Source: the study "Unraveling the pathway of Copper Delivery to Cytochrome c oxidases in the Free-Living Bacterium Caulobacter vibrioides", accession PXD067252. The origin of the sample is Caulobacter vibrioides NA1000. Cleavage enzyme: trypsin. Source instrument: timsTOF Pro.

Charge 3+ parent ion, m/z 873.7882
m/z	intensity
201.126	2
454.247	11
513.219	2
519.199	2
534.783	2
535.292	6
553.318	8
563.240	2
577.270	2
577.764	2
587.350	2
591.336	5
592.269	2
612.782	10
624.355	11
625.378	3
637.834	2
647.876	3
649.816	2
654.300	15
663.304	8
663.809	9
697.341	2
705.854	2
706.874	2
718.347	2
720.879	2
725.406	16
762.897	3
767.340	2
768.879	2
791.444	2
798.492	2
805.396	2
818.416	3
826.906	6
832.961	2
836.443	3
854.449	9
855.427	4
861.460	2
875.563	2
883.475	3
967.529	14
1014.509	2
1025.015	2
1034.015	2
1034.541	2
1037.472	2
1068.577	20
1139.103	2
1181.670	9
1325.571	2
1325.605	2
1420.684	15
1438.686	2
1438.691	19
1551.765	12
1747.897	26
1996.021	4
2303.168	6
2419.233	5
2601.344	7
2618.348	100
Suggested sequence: VTGSDAHDRVDATIITLETAVHAAR
Certainty: very high, 99%
Modified residues: none
Monoisotopic mass: 2618.3412 Da
Matched intensity: 60%
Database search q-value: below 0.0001
Source protein: Host cell attachment protein (CCNA_02604, A0A0H3CAZ2)
Order not shown by the fragments: V1-T2, G3-V10, A23-R25
Fragment assignments:
mz,ion
201.126,b2
454.247,y4
534.783,y10(2+)
553.318,y5
577.270,b11(2+)
591.336,y11(2+)
612.782,b12(2+)
624.355,y6
647.876,y12(2+)
654.300,b13-H2O(2+)
663.304,b13(2+)
663.809,b13(2+)+i
725.406,y7
791.444,y15(2+)
818.416,b16-NH3(2+)
826.906,b16(2+)
836.443,y8-H2O
854.449,y8
883.475,b17(2+)
967.529,y9
1025.015,b20-H2O(2+)
1034.015,b20(2+)
1068.577,y10
1181.670,y11
1325.605,b13
1420.684,b14-H2O
1438.691,b14
1551.765,b15
1747.897,b17-H2O
1996.021,b19
2303.168,b22
2419.233,y23